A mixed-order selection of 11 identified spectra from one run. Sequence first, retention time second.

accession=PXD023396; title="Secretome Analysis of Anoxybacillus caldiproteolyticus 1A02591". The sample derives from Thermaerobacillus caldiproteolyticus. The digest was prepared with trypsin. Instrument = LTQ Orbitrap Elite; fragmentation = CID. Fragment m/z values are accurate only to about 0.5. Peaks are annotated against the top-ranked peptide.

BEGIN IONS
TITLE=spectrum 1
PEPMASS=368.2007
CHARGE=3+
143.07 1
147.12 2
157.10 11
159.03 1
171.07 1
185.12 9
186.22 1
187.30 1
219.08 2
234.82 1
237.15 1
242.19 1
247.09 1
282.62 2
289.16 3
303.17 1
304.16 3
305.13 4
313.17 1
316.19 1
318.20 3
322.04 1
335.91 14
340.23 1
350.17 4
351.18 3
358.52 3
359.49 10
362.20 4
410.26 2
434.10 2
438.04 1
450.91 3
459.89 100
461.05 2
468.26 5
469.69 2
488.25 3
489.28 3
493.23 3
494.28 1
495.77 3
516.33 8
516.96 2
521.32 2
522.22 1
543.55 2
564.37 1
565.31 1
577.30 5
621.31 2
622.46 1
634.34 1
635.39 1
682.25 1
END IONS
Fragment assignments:
a2+: 157.10
b2+: 185.12
y3+: 305.13
b6++: 318.20
y7++: 410.26
y8++: 459.89
y4+: 468.26
y9++: 516.33
Leading candidate: ALVHDVYSAK (very high)
Elution time: 36.7 minutes

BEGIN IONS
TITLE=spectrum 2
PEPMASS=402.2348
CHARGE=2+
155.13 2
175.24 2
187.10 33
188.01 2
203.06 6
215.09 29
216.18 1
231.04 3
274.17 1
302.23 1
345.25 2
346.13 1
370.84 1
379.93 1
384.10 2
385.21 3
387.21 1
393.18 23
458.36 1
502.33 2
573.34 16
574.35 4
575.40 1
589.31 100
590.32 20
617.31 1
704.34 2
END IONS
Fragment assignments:
a2+: 187.10
b2+: 215.09
precursor-H2O++: 393.18
y5+: 589.31
y5+ isotope: 590.32
Leading candidate: TISDVLR (high)
Elution time: 52.6 minutes

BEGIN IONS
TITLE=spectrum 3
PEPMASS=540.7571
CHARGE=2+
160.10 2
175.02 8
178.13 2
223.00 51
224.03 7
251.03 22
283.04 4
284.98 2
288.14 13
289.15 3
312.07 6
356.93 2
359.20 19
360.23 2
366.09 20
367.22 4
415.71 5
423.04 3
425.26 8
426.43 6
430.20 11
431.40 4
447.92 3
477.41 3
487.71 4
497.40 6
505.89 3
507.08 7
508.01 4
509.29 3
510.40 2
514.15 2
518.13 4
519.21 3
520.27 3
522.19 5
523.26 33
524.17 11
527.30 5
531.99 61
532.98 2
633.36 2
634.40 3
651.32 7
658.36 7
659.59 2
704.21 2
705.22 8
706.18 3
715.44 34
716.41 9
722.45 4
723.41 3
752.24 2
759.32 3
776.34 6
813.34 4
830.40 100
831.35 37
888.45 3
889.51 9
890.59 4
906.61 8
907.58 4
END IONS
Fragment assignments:
y1+: 175.02
a2+: 223.00
b2+: 251.03
y2+: 288.14
y3+: 359.20
y3+ isotope: 360.23
b3+: 366.09
b3+ isotope: 367.22
y8++: 415.71
b4+: 423.04
y4+: 430.20
y4+ isotope: 431.40
y5-NH3+: 527.30
precursor-H2O++: 531.99
b6+: 651.32
y6+: 658.36
b7-H2O+: 704.21
b7-NH3+: 705.22
b7-NH3+ isotope: 706.18
y7+: 715.44
y7+ isotope: 716.41
b8-NH3+: 776.34
y8-NH3+: 813.34
y8+: 830.40
y8+ isotope: 831.35
b9-H2O+: 888.45
Leading candidate: SYDGNNAAIR (very high)
Elution time: 26.4 minutes

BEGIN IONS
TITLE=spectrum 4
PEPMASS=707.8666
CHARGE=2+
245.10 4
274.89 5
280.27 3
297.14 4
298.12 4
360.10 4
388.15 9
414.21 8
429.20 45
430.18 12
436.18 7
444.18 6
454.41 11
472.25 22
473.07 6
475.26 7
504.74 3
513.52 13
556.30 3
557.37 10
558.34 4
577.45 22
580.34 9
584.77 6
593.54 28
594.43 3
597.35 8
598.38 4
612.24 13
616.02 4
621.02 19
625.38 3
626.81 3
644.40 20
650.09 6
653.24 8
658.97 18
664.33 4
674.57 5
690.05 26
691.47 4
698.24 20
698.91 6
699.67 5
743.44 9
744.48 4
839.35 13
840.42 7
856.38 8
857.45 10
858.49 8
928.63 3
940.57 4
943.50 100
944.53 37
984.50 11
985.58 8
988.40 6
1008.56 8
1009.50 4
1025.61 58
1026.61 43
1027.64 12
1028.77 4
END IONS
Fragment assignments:
y3+: 388.15
a5+: 444.18
b5-H2O+: 454.41
b5+: 472.25
b5+ isotope: 473.07
y4+: 475.26
y5-H2O+: 556.30
y5-NH3+: 557.37
y5-NH3+ isotope: 558.34
y11++: 577.45
y12++: 621.02
y13++: 664.33
precursor-H2O++: 698.91
b10+: 940.57
y9+: 943.50
y9+ isotope: 944.53
Leading candidate: SSSPIPGNTVSVNR (very high)
Elution time: 49.3 minutes

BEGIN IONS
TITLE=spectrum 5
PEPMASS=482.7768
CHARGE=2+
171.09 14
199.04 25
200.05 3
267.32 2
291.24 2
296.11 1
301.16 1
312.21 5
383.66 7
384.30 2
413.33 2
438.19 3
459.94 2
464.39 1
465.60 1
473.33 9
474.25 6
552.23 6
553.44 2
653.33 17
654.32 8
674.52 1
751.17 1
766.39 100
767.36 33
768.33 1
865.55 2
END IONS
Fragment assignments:
a2+: 171.09
b2+: 199.04
b3+: 312.21
y7++: 383.66
b4+: 413.33
y4+: 438.19
y5+: 552.23
y6+: 653.33
y6+ isotope: 654.32
y7+: 766.39
y7+ isotope: 767.36
Leading candidate: VVITNFSGK (very high)
Elution time: 53.9 minutes

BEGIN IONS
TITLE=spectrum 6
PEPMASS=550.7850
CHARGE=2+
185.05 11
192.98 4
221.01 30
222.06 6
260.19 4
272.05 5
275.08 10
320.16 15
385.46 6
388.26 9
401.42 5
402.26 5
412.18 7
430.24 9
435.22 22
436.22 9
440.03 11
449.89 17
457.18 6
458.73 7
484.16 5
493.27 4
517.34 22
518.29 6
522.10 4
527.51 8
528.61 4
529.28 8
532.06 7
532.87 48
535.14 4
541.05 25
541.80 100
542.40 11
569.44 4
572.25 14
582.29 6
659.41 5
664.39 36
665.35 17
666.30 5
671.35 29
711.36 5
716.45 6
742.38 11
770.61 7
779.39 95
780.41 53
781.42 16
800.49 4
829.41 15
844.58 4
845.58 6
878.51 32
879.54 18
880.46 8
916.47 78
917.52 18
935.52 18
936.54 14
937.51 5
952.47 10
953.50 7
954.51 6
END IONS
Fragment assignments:
b2+: 185.05
b3+: 272.05
b5-H2O+: 412.18
b5+: 430.24
y8-H2O++: 449.89
y3+: 457.18
y8++: 458.73
b6+: 529.28
precursor-H2O++: 541.80
y4+: 572.25
y5+: 671.35
y6+: 742.38
y7+: 829.41
y8+: 916.47
y8+ isotope: 917.52
Leading candidate: ALSSAVDYFK (very high)
Elution time: 74.6 minutes

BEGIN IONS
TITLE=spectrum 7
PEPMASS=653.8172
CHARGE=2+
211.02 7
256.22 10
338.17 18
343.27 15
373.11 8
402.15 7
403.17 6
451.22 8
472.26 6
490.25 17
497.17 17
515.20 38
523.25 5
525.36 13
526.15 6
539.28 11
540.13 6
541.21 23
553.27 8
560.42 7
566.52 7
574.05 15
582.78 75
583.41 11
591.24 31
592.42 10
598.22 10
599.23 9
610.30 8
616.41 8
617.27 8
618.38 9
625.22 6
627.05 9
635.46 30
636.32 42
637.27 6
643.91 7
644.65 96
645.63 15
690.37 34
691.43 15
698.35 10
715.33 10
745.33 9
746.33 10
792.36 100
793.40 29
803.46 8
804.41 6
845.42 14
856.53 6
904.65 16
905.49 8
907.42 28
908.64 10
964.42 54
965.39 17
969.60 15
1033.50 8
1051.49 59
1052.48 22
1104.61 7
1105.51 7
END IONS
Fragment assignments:
b3+: 256.22
y2+: 338.17
b4+: 343.27
y3+: 451.22
b6-H2O+: 497.17
b6+: 515.20
y10++: 582.78
y11++: 618.38
precursor-H2O++: 644.65
y6+: 792.36
y6+ isotope: 793.40
b9+: 856.53
y7+: 907.42
y8+: 964.42
y8+ isotope: 965.39
y9-H2O+: 1033.50
y9+: 1051.49
y9+ isotope: 1052.48
a11+: 1104.61
Leading candidate: AALSGDPEDIYR (very high)
Elution time: 60.0 minutes

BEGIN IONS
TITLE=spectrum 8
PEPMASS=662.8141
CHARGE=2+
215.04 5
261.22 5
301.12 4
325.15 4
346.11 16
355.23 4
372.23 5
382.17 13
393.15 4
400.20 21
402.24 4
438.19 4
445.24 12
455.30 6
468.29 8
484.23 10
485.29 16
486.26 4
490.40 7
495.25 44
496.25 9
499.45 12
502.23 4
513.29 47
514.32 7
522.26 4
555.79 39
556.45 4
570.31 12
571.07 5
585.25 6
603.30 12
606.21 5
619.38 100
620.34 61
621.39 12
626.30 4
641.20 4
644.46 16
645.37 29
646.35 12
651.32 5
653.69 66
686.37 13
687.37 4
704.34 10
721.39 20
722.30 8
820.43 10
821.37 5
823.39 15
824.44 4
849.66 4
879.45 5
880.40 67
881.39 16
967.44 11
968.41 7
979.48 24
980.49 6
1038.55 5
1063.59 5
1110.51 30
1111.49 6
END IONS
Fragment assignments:
b2+: 215.04
b3+: 346.11
y3+: 393.15
b4+: 445.24
b5-H2O+: 484.23
b5-NH3+: 485.29
b5-NH3+ isotope: 486.26
y9++: 490.40
b5+: 502.23
y4+: 522.26
y10++: 555.79
y11-H2O++: 603.30
y5+: 651.32
precursor-H2O++: 653.69
y7+: 823.39
y7+ isotope: 824.44
y8+: 880.40
y8+ isotope: 881.39
y9+: 979.48
y9+ isotope: 980.49
y10+: 1110.51
y10+ isotope: 1111.49
Leading candidate: TIMVGGDEEAFR (very high)
Elution time: 67.5 minutes

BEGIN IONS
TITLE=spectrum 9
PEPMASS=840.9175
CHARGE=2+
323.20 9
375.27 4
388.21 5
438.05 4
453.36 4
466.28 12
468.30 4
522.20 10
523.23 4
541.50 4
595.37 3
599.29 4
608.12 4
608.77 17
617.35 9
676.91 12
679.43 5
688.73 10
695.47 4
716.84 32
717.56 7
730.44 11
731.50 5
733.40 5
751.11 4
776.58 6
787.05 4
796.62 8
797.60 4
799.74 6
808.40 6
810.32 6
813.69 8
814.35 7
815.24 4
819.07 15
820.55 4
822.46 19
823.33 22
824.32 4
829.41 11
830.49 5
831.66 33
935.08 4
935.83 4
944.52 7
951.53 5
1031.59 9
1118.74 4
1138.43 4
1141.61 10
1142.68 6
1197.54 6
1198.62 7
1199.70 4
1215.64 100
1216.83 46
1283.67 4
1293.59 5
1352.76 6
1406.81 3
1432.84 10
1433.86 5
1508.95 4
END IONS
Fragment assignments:
y3+: 388.21
b4+: 466.28
y11++: 608.77
y5+: 617.35
y12++: 688.73
y13++: 716.84
y6+: 730.44
y6+ isotope: 731.50
y7+: 829.41
y7+ isotope: 830.49
precursor-H2O++: 831.66
y8+: 944.52
y9+: 1031.59
y10+: 1118.74
y11-H2O+: 1197.54
y11-NH3+: 1198.62
y11-NH3+ isotope: 1199.70
y11+: 1215.64
y11+ isotope: 1216.83
b12+: 1293.59
y13+: 1432.84
y13+ isotope: 1433.86
Leading candidate: TFGC(cam)PSSDVINDLKK (very high)
Elution time: 68.3 minutes

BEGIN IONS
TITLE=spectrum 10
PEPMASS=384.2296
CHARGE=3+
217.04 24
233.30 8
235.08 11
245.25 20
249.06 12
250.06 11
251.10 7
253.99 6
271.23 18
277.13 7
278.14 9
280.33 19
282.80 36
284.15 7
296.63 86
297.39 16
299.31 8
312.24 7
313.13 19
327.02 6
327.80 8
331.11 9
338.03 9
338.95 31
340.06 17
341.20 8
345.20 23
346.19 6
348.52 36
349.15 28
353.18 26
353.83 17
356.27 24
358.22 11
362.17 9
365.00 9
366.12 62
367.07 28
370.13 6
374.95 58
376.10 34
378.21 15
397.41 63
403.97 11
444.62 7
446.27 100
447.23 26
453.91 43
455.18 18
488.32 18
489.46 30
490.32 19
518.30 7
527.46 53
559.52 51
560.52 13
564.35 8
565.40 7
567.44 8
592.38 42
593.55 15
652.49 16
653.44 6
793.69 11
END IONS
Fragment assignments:
b2+: 245.25
y5++: 280.33
b5++: 296.63
y3+: 345.20
y6++: 348.52
b6++: 353.18
b3+: 358.22
y7++: 397.41
b7++: 403.97
y4+: 446.27
y4+ isotope: 447.23
b4+: 455.18
y9++: 527.46
y5+: 559.52
y5+ isotope: 560.52
b5+: 592.38
b5+ isotope: 593.55
y7+: 793.69
Leading candidate: PFIPHITVAR (very high)
Elution time: 72.1 minutes

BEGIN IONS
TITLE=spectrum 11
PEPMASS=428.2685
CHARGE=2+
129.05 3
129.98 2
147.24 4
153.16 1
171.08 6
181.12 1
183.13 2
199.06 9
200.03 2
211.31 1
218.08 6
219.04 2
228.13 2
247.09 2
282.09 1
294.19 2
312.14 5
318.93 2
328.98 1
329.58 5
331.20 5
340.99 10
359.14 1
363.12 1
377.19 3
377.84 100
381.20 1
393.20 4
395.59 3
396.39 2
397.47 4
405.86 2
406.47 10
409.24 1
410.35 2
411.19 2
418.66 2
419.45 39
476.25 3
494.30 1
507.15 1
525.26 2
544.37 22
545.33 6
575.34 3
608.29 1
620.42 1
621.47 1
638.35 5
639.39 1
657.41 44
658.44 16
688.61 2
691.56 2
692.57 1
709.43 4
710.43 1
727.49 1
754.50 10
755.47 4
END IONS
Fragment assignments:
y1-H2O+: 129.05
a2+: 171.08
b2+: 199.06
y2+: 218.08
b3+: 312.14
y3+: 331.20
y7++: 377.84
precursor-H2O++: 419.45
b5+: 525.26
y5+: 544.37
y5+ isotope: 545.33
b6+: 638.35
y6+: 657.41
y6+ isotope: 658.44
b7+: 709.43
b7+ isotope: 710.43
y7+: 754.50
y7+ isotope: 755.47
Leading candidate: TPINVIAK (very high)
Elution time: 49.9 minutes